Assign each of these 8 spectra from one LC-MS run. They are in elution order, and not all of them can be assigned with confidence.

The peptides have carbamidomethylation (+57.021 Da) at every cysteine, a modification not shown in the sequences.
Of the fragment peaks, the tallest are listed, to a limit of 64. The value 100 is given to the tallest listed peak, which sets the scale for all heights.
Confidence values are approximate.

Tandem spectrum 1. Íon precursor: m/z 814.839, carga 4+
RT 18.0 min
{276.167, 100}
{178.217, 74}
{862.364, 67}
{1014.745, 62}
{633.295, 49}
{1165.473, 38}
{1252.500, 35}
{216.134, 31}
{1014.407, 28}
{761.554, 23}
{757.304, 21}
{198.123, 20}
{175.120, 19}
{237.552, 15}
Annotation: no assignments
Likeliest peptide: none found

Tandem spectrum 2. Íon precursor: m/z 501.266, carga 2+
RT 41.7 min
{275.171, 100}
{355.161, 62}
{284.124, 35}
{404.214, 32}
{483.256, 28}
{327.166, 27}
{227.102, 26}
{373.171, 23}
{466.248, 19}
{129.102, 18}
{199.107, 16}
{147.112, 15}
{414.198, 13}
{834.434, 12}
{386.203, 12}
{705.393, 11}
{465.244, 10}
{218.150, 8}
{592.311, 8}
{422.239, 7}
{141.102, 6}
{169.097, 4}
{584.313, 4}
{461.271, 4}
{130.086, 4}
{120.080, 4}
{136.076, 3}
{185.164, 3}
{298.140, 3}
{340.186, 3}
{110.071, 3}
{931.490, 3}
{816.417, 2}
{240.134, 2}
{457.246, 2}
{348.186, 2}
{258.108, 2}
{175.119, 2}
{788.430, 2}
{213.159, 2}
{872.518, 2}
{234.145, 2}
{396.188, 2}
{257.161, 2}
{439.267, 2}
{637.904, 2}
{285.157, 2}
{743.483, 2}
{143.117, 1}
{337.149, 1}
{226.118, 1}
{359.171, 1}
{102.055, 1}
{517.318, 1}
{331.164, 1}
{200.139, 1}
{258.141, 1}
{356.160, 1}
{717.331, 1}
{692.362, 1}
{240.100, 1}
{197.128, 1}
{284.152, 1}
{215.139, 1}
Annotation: {"147.112": "y1", "218.150": "y2", "258.108": "b2", "355.161": "b3", "483.256": "b4", "129.102": "y1-H2O", "130.086": "y1-NH3", "200.139": "y2-H2O", "240.100": "b2-H2O", "337.149": "b3-H2O", "465.244": "b4-H2O", "102.055": "a1", "327.166": "a3", "373.171": "internal ATEA"}
Likeliest peptide: EQPKATEAK
Match confidence: weak
Other contenders: none

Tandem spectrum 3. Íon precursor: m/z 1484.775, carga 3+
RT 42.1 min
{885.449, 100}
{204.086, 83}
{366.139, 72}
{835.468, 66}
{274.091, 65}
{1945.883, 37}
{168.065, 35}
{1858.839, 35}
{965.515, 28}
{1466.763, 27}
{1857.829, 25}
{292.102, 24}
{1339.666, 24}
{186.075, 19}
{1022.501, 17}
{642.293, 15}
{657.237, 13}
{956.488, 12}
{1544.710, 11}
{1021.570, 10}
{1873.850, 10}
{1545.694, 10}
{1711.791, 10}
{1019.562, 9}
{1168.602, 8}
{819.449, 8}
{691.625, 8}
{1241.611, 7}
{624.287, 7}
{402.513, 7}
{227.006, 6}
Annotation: no assignments
Likeliest peptide: no confident match

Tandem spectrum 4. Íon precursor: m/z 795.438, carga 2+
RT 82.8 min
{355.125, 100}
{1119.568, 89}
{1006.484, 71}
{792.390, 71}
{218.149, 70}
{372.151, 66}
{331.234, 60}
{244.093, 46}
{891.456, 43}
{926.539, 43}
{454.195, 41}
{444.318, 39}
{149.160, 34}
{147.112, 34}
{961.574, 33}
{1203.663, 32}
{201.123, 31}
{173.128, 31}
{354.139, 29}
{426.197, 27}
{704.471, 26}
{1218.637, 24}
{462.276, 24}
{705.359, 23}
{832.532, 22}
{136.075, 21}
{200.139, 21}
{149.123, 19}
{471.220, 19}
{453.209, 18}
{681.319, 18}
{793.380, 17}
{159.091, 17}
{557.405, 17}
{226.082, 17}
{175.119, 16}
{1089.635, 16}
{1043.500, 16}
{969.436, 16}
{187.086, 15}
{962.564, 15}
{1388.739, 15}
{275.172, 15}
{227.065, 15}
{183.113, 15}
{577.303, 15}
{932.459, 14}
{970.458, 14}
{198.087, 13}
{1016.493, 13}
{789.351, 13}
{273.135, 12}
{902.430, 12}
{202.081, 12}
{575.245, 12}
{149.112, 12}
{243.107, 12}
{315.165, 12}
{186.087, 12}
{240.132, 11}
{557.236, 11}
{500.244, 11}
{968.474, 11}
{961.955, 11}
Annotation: no assignments
Likeliest peptide: unknown
Part of the spectrum fits: QDQVLDVSGADMLAK [z=2] - y1 147.112, y2 218.149, b2 244.093, y3 331.234, b3 372.151, y4 462.276, b4 471.220, y5 577.303, y7 705.359, y8 792.390, y9 891.456, y10 1006.484, y11 1119.568, y12 1218.637

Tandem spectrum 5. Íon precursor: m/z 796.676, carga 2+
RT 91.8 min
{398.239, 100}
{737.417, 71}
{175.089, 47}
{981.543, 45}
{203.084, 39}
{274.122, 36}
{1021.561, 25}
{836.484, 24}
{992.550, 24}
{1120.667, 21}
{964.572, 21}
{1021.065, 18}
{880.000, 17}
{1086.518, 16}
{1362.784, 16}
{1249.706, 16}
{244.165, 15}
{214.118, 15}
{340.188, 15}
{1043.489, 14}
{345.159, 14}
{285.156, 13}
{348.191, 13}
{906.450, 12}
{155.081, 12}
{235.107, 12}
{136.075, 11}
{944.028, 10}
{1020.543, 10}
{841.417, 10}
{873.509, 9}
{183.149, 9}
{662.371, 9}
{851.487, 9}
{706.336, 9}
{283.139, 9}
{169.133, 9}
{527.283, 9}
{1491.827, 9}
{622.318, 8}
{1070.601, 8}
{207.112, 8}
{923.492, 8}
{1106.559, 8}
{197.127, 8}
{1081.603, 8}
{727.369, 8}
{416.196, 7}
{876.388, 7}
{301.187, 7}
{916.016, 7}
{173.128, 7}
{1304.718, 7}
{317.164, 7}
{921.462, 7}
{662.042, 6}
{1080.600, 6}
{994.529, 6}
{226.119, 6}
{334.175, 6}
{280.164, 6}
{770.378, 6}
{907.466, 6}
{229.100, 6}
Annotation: no assignments
Likeliest peptide: none found

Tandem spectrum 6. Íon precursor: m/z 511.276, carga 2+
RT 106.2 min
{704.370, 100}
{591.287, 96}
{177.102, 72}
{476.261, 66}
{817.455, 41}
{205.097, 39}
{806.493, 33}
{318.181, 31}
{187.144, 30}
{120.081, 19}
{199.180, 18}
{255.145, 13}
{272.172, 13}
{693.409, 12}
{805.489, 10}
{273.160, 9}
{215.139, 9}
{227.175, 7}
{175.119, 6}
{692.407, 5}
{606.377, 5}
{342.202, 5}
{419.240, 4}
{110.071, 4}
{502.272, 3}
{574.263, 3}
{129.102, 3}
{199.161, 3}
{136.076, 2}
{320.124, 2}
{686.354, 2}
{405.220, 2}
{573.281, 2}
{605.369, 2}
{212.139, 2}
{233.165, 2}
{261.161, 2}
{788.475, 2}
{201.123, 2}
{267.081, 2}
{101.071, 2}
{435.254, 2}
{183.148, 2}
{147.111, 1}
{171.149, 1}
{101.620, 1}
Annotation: no assignments
Likeliest peptide: no confident match

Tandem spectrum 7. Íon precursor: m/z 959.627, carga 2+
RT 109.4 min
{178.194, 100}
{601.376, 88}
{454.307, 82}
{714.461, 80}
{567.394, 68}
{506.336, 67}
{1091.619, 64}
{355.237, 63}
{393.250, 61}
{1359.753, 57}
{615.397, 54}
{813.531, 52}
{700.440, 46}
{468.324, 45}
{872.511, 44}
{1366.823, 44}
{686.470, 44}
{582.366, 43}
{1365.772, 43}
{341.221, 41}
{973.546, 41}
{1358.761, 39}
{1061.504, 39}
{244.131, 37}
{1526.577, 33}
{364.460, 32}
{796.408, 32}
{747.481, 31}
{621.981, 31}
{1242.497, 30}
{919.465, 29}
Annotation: no assignments
Likeliest peptide: no reliable match

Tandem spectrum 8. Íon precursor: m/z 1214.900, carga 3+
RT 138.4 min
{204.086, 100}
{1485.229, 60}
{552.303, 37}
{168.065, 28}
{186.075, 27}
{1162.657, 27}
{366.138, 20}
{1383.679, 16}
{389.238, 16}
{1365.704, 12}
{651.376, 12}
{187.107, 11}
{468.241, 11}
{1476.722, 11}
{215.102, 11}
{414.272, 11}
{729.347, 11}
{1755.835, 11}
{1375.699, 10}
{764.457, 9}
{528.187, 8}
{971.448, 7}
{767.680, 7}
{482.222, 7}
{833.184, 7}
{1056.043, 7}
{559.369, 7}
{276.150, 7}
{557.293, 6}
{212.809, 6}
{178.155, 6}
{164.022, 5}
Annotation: no assignments
Likeliest peptide: none found

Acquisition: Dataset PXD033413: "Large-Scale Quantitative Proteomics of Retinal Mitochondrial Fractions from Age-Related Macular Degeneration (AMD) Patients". The sample under study is from Homo sapiens. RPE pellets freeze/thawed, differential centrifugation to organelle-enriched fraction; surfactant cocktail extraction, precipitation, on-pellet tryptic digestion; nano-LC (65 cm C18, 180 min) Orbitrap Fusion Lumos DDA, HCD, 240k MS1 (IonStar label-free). Sample details: material: retinal pigment epithelium, organelle-enriched fraction; clinical group: early AMD (Minnesota Grading System stage 2). The protein sample was treated with trypsin for digestion. Instrument for these spectra: Orbitrap Fusion Lumos.